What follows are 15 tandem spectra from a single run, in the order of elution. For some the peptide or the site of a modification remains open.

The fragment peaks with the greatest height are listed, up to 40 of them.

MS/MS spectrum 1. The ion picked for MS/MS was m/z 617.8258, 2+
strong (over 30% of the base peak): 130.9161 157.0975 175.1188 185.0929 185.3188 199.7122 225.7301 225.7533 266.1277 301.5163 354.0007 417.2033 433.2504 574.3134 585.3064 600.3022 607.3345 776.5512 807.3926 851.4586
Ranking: no reliable match
Observed mass: 1233.637 Da

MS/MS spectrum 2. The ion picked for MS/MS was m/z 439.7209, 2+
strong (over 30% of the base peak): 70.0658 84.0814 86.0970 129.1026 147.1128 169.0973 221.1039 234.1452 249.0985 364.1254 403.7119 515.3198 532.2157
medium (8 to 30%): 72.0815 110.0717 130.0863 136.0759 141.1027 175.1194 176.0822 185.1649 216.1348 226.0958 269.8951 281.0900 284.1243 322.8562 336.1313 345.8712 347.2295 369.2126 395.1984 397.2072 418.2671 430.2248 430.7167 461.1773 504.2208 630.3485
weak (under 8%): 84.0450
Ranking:
1. (ac)-MQTELSK (confidence 35%)
2. anything else (confidence 65%)
Observed mass: 877.427 Da
Peak identities:
84.0450 imm. E-18
84.0814 imm. K-17
86.0970 imm. L/I
129.1026 y1-18
130.0863 y1-17
147.1128 y1
216.1348 y2-18
234.1452 y2
347.2295 y3
430.7167 prec-18^2+
532.2157 b4

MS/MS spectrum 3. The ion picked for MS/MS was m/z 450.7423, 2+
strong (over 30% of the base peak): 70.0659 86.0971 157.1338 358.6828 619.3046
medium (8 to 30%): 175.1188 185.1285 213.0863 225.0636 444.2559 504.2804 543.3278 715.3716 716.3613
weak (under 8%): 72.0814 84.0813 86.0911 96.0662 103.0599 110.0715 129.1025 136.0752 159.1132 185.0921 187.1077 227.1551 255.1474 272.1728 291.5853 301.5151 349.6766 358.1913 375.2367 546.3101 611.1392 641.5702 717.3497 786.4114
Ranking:
1. LAPDETVR (confidence 75%)
2. anything else (confidence 25%)
Observed mass: 899.470 Da
Peak identities:
70.0659 imm. P
72.0814 imm. V
86.0971 imm. L/I
157.1338 a2
175.1188 y1
185.0921 int. PD-28
185.1285 b2
213.0863 int. PD
349.6766 y6-18^2+
358.6828 y6^2+
375.2367 y3
504.2804 y4
619.3046 y5
716.3613 y6

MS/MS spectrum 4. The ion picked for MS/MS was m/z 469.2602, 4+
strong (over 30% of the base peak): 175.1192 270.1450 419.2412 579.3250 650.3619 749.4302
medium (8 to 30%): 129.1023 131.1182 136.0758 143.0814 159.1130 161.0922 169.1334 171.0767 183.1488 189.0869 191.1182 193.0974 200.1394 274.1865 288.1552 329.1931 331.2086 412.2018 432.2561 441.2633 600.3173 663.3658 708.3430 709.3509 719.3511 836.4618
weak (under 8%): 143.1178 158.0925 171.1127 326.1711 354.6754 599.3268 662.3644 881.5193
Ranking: not identified
Observed mass: 1873.012 Da

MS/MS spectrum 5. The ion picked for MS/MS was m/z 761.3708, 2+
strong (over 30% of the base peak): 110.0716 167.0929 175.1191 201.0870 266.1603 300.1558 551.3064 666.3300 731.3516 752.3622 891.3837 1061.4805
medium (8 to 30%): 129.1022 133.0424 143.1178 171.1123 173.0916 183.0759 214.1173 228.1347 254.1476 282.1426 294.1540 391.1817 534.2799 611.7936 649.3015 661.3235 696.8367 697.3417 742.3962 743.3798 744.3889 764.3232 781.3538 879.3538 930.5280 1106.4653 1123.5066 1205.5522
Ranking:
1. EAVVNLDDDYGRR (confidence 99%)
Modified residues: none; Observed mass: 1520.727 Da
Peak identities:
143.1178 int. AV-28
171.1123 int. AV
173.0916 a2
175.1191 y1
183.0759 b2-18
201.0870 b2
214.1173 int. VN
228.1347 int. NL
282.1426 b3-18
300.1558 b3
391.1817 y6^2+
534.2799 y4-17
551.3064 y4
611.7936 y10^2+
649.3015 y5-17
661.3235 y11^2+
666.3300 y5
696.8367 y12^2+
697.3417 y12^2+ iso1
752.3622 prec-18^2+
764.3232 y6-17
781.3538 y6
879.3538 y7-17
1106.4653 y9-17
1123.5066 y9
1205.5522 y10-17

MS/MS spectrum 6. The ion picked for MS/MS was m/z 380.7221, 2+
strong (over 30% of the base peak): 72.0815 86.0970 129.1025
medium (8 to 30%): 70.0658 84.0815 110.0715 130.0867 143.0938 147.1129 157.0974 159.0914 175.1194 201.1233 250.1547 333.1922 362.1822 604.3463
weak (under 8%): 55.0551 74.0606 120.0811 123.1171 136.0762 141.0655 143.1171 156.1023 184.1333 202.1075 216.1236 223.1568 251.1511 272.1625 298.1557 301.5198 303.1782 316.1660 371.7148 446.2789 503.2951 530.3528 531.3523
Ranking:
1. GVTGIWK (confidence 90%)
Modified residues: none; Observed mass: 759.430 Da
Peak identities:
72.0815 imm. V
74.0606 imm. T
84.0815 imm. K-17
86.0970 imm. L/I
129.1025 a2
130.0867 y1-17
147.1129 y1
157.0974 b2
159.0914 imm. W
201.1233 int. VT
272.1625 int. TGI
316.1660 y2-17
333.1922 y2
371.7148 prec-18^2+
446.2789 y3
503.2951 y4
604.3463 y5

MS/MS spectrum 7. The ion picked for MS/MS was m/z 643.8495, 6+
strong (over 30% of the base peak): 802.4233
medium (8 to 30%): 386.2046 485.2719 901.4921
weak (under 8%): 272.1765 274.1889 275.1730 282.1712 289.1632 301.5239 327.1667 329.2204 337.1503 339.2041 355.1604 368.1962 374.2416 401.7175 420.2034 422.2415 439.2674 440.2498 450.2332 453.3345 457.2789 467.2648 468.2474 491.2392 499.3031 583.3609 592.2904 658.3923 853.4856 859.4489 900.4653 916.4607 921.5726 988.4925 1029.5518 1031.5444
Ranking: no peptide assigned
Observed mass: 3857.053 Da

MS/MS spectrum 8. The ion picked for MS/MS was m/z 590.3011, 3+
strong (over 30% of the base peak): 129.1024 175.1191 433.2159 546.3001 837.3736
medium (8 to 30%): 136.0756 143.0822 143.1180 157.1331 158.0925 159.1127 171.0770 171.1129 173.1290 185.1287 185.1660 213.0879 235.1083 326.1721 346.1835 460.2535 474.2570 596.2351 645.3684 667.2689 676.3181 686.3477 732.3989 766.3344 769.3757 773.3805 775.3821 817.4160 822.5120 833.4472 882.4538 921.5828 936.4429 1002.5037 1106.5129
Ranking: no peptide assigned
Observed mass: 1767.881 Da

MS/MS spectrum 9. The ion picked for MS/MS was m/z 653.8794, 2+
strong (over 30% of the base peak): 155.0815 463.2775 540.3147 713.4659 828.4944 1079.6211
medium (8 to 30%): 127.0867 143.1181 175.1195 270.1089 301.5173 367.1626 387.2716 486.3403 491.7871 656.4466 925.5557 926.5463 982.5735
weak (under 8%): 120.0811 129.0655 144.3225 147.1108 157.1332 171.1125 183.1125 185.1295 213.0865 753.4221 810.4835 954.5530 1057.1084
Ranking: unidentified
Observed mass: 1305.744 Da

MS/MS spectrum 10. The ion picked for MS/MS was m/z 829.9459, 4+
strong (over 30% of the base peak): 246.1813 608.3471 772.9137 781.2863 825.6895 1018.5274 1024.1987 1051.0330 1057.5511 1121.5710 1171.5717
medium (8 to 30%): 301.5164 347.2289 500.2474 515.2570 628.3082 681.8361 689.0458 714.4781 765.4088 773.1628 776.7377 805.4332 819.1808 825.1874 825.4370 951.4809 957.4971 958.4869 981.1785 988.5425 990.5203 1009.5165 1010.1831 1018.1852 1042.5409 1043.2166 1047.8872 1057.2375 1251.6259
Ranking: no reliable match
Observed mass: 3315.754 Da

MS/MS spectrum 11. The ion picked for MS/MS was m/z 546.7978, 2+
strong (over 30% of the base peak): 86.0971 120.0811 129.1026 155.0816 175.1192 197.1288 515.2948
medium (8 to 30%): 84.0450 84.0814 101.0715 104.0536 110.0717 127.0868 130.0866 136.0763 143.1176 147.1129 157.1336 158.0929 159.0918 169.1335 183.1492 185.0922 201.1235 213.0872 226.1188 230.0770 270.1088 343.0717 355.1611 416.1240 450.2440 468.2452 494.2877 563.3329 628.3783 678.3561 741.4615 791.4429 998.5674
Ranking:
1. VSGGPMLYLR (confidence 40%)
2. anything else (confidence 60%)
Observed mass: 1091.581 Da
Peak identities:
86.0971 imm. L/I
104.0536 imm. M
136.0763 imm. Y
158.0929 y1-17
175.1192 y1
226.1188 b3-18
678.3561 y5-17

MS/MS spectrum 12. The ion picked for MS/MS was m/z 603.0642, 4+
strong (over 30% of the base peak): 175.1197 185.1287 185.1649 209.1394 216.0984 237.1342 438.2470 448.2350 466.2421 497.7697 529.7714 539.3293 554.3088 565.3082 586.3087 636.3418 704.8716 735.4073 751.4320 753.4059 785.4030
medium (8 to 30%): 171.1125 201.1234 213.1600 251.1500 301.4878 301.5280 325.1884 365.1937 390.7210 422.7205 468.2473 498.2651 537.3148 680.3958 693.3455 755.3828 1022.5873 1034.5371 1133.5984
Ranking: unassigned
Observed mass: 2408.228 Da

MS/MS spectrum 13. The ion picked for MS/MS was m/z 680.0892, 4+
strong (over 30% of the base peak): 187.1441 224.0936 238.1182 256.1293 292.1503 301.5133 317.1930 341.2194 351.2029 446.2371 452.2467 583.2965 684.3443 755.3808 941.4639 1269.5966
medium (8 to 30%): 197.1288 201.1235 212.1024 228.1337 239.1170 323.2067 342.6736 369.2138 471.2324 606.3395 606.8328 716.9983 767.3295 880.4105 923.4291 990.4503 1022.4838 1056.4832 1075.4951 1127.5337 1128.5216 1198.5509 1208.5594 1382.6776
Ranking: unassigned
Observed mass: 2716.328 Da

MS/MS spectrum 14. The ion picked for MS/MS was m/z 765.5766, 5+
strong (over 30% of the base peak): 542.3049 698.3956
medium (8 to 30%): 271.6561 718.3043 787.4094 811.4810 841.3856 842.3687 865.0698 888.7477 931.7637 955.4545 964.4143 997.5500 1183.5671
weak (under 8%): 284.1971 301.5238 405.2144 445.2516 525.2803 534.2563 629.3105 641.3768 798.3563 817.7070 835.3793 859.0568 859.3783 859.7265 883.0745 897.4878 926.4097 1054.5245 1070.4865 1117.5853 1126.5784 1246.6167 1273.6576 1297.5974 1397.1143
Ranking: no peptide assigned
Observed mass: 3822.847 Da

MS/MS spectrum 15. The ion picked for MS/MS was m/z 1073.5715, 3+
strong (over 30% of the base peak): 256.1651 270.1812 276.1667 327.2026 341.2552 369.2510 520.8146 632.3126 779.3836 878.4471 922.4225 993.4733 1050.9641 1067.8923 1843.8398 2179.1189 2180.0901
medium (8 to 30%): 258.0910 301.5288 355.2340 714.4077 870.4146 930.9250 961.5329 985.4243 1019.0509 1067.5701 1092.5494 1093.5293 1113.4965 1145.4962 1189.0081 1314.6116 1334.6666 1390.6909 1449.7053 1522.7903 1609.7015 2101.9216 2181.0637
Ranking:
1. AIAALGEGLAEGEDRNVLFHDAVRPLLSER (confidence 60%)
2. anything else (confidence 40%)
Observed mass: 3217.693 Da
Peak identities:
256.1651 b3
327.2026 b4
369.2510 int. IAAL
520.8146 y9^2+
714.4077 y6
961.5329 y16^2+
1019.0509 y17^2+
1067.5701 prec-18^3+
1067.8923 prec-17^3+
1522.7903 b29^2+

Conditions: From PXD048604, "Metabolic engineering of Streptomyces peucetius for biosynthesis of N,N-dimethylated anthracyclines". Organism of origin: Streptomyces peucetius subsp. caesius. The industrial Streptomyces peucetius strain G001 was engineered with aclarubicin and rhodomycin pathway genes and a dnrS deletion to produce N,N-dimethylated anthracyclines. Label-free quantitative proteomics of the engineered strain MAG304, grown in E1 medium and harvested after 2, 3 or 4 days, was used to check whether the P450 DoxA is abundant enough. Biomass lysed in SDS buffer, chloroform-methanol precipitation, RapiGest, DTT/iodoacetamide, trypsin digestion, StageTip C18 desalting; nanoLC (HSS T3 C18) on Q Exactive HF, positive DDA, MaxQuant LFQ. Digestion was done with trypsin. The spectra come from Q Exactive HF, and fragmentation was by HCD.